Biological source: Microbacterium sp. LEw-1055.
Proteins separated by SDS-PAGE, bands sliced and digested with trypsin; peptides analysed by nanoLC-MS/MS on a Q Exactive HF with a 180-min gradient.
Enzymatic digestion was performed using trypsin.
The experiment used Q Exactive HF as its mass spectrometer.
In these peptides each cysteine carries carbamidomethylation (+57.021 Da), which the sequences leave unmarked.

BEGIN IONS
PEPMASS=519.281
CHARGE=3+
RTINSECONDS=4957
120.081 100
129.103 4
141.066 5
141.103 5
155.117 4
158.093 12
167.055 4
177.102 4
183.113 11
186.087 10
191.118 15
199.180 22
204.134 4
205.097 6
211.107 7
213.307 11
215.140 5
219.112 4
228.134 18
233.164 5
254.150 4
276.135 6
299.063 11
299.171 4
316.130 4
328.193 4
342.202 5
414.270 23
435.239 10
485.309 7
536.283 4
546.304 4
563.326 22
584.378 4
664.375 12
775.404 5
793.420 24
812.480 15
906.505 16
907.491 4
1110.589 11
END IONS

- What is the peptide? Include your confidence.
  INAFGFIETPYRK
How sure: 99%
Lower-ranked matches: none

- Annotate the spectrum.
  120.081 (imm. F); 129.103 (y1-H2O); 158.093 (internal-NA-CO); 177.102 (internal-FG-CO); 186.087 (internal-NA); 191.118 (internal-AF-CO); 205.097 (internal-FG); 211.107 (b2-NH3); 219.112 (internal-AF); 228.134 (b2); 276.135 (internal-AFG); 299.171 (b3); 546.304 (y4-NH3); 563.326 (y4); 664.375 (y5); 775.404 (y6-H2O); 793.420 (y6); 906.505 (y7); 1110.589 (y9)
Apparently also in the isolation window: IIDLVAPIGK (2+, m/z 519.83): 204.134 (y2); 342.202 (b3); 414.270 (y4); 485.309 (y5); 584.378 (y6)